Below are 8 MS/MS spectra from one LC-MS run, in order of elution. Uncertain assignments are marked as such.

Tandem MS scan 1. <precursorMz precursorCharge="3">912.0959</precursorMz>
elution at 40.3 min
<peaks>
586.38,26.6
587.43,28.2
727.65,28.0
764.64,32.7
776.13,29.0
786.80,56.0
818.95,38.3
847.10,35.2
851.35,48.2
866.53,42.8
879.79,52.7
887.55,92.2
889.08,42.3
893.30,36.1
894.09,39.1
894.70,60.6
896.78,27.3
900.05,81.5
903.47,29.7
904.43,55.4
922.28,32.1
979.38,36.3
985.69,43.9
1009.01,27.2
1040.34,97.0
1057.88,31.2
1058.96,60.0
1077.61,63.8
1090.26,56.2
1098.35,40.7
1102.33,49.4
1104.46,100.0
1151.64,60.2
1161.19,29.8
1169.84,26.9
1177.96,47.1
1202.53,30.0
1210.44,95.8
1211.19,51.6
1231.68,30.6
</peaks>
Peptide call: FGHSRELESVCVVEAGPGTCTFDHR isolated at M+1 - 35%
Interpreted peaks: {"587.43": "y17-H2O³⁺", "786.80": "b14²⁺", "851.35": "b16²⁺", "1090.26": "y10", "1202.53": "b23-H2O²⁺"}

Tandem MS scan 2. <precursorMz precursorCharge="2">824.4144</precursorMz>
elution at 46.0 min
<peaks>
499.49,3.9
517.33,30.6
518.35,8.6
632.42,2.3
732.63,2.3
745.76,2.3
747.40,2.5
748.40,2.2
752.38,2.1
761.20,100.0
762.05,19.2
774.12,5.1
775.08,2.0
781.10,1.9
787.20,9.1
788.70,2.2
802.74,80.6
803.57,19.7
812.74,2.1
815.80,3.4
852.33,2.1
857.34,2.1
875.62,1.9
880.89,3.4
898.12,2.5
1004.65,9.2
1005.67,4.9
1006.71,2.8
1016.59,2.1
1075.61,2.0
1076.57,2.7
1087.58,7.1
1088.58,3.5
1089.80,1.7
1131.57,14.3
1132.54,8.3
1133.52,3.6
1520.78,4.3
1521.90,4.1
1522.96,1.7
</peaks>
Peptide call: FAGLQDLGVAN[+0.9840]GEDLK - 50%
Interpreted peaks: {"517.33": "b5", "518.35": "b5 M+1", "632.42": "b6", "747.40": "y7", "1016.59": "y10", "1087.58": "b11", "1088.58": "b11 M+1", "1131.57": "y11", "1132.54": "y11 M+1"}

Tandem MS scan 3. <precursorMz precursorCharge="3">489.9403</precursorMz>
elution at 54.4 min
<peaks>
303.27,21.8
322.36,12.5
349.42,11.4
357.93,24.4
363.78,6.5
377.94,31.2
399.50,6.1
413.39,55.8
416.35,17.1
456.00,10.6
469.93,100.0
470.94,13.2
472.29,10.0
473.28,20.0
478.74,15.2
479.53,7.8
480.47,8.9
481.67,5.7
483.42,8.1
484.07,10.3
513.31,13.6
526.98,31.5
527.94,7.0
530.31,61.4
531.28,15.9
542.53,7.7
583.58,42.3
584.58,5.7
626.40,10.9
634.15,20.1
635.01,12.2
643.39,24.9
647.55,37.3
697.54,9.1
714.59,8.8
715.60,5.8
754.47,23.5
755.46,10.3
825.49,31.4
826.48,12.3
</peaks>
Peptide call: unknown

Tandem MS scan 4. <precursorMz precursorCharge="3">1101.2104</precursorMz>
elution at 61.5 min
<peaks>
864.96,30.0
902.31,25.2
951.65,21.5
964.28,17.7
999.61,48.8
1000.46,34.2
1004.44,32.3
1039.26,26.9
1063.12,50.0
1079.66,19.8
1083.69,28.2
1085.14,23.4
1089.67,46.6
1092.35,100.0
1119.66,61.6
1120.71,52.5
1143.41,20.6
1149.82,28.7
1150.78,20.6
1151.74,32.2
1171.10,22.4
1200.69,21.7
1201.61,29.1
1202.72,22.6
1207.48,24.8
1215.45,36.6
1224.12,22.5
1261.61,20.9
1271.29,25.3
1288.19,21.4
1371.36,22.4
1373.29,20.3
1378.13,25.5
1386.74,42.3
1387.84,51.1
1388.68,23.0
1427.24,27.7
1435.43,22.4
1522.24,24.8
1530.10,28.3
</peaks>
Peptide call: N[+0.9840]GFIQSLKDDPSQSANVLGEAQ[+0.9840]KLNDSQAPK - 30%; N[+0.9840]GFIQSLKDDPSQSANVLGEAQKLN[+0.9840]DSQAPK - 20%; N[+0.9840]GFIQSLKDDPSQSAN[+0.9840]VLGEAQKLNDSQAPK - 15%; N[+0.9840]GFIQSLKDDPSQSANVLGEAQKLNDSQ[+0.9840]APK - 10%
Localization is not certain.
Interpreted peaks, assuming the first: {"902.31": "b17²⁺", "1004.44": "b9", "1063.12": "y30³⁺", "1092.35": "y21²⁺", "1119.66": "b10", "1120.71": "b10 M+1", "1149.82": "y22²⁺", "1151.74": "b22²⁺", "1200.69": "y11", "1215.45": "b23²⁺", "1271.29": "y24²⁺", "1371.36": "y26²⁺", "1386.74": "y13 or b26²⁺", "1435.43": "y27²⁺", "1530.10": "b29²⁺"}

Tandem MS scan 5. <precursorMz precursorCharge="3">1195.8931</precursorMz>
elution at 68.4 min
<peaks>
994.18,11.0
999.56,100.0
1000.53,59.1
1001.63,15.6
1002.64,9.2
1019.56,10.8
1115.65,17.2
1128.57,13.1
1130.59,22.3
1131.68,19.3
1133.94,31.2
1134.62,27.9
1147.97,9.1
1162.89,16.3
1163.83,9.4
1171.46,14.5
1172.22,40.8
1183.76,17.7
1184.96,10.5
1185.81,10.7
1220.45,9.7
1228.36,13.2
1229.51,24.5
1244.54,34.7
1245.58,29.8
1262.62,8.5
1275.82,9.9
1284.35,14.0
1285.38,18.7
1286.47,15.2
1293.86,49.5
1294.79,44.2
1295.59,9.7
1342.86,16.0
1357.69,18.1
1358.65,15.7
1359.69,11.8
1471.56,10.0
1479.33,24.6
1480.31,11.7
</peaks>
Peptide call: ADAQQN[+0.9840]KFN[+0.9840]KDQQSAFYEILNMPNLNEEQR - 25%; ADAQ[+0.9840]QNKFN[+0.9840]KDQQSAFYEILNMPNLNEEQR - 10%; ADAQQ[+0.9840]NKFN[+0.9840]KDQQSAFYEILNMPNLNEEQR - 10%
Localization is not certain.
Interpreted peaks, assuming the first: {"994.18": "b17²⁺", "999.56": "y8", "1000.53": "y8 M+1", "1019.56": "b9", "1130.59": "y9", "1131.68": "y9 M+1", "1133.94": "y28³⁺", "1162.89": "y19²⁺ or b20-H2O²⁺", "1244.54": "y10", "1245.58": "y10 M+1", "1262.62": "b11", "1284.35": "y21²⁺", "1293.86": "b22²⁺", "1342.86": "b23²⁺", "1357.69": "y11", "1358.65": "y11 M+1", "1479.33": "y24²⁺"}

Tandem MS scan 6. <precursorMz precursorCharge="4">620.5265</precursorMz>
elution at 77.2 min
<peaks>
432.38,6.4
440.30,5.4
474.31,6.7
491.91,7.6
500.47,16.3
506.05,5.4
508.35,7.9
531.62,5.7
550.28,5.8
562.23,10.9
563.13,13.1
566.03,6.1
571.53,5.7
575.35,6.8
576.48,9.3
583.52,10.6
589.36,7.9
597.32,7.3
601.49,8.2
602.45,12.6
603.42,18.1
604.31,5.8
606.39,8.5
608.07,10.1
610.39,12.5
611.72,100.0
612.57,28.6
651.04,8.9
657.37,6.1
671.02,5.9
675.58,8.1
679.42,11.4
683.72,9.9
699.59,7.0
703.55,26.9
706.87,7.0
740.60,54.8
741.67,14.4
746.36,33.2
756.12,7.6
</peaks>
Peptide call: DDQRSTPDSTYSESFKDAATEK isolated at M+1 - 30%
Interpreted peaks: {"602.45": "b5"}

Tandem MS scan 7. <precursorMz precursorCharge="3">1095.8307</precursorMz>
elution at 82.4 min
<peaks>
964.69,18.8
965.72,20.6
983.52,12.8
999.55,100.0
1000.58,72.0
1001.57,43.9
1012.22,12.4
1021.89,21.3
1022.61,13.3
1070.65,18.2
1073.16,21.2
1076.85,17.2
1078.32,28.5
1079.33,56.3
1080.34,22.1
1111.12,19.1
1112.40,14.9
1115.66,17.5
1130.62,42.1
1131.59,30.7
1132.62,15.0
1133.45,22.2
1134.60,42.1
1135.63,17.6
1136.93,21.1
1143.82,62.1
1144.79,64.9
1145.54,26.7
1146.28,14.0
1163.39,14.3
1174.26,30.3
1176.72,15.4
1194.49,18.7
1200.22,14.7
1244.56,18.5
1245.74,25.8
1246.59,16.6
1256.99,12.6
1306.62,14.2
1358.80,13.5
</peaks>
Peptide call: no confident match

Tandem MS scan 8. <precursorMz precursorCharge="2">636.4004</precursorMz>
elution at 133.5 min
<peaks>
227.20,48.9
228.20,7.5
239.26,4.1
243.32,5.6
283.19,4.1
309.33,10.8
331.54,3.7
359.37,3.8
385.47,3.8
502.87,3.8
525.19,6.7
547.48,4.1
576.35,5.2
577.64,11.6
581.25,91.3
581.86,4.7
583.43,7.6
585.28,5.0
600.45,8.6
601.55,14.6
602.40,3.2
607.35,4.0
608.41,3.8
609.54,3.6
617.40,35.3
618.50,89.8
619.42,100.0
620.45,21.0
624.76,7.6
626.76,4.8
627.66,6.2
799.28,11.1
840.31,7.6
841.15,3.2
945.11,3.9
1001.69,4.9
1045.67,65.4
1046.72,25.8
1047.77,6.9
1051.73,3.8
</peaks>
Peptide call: no reliable match

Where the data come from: Species: Homo sapiens. Recorded for this sample: material: breast cancer cell line chromatin; extract: chromatin immunoprecipitation (RIME). Digest: trypsin. MS2 spectra: CID, acquired on LTQ Orbitrap Velos. Fragment tolerance: 0.5 m/z.